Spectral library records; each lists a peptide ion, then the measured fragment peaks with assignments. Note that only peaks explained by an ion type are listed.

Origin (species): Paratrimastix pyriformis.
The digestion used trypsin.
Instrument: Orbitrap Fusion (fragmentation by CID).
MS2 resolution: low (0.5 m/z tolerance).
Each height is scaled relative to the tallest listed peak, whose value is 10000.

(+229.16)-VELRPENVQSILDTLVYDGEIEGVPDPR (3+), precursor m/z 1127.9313
458.36; 220 b2
640.31; 418 y6
641.16; 142 y6 iso1
804.59; 261 b12^2+
862.03; 1272 b13^2+
960.35; 729 b15-H2O^2+
969.08; 532 b15^2+
1018.98; 1614 b16^2+ or y27^3+
1068.69; 997 y10
1069.64; 305 y10 iso1
1157.88; 1318 b18^2+
1158.59; 1375 y21^2+
1183.69; 259 y11
1184.59; 200 y11 iso1
1307.57; 779 b21^2+
1346.77; 734 y12
1347.84; 446 y12 iso1
1372.22; 1144 b22^2+
1445.86; 569 y13
1449.90; 1267 b24^2+
1556.23; 10000 b26^2+
1558.98; 240 y14
1659.95; 275 y15
1660.86; 139 y15 iso1
1722.96; 253 b13
How sure: 0.99

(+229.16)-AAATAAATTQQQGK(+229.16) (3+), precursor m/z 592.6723
376.34; 3274 y1
429.85; 3623 b8^2+
433.30; 9570 y2
434.27; 1251 y2 iso1
471.23; 7094 b9-H2O^2+
480.24; 1889 b9^2+
510.38; 1409 y7^2+
535.28; 2489 b10-H2O^2+
561.43; 10000 y3
562.44; 1404 y3 iso1
615.31; 1085 b5
663.40; 2053 b12-H2O^2+
672.42; 8423 b12^2+
686.31; 1810 b6
689.36; 4049 y4
700.92; 3589 b13^2+
757.46; 2696 b7
817.53; 1300 y5
858.49; 2200 b8
918.59; 1051 y6
How sure: 0.99

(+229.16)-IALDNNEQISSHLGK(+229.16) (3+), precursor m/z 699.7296
315.31; 240 a1
342.41; 1729 y4^2+
414.32; 1117 b2
429.43; 1113 y6^2+
433.29; 10000 y2
434.27; 2260 y2 iso1
485.99; 1368 y7^2+
500.47; 2208 b7^2+
527.39; 1711 b3
528.49; 779 b3 iso1
541.07; 852 y8-H2O^2+
546.40; 7021 y3
547.42; 2175 y3 iso1
550.08; 1064 y8^2+
564.32; 759 b8^2+
621.09; 1543 b9^2+
642.37; 2761 b4
643.41; 748 b4 iso1
683.44; 3113 y4
684.62; 847 y4 iso1
694.01; 1208 precursor-H2O^3+
728.66; 2236 y11^2+
756.45; 750 b5
757.48; 436 b5 iso1
770.45; 1948 y5
771.56; 1094 y5 iso1
776.89; 2969 b12^2+ or y12-H2O^2+
785.91; 455 y12^2+
833.24; 7446 b13^2+
839.47; 287 y6-H2O
857.53; 3931 y6
858.60; 1685 y6 iso1
861.65; 1053 b14^2+
870.44; 1469 b6
871.62; 541 b6 iso1
878.36; 1959 y14^2+
970.53; 1122 y7
999.56; 1809 b7
1000.41; 1260 b7 iso1
1127.67; 1886 b8
1128.66; 1196 b8 iso1
1414.79; 544 b11
How sure: 0.99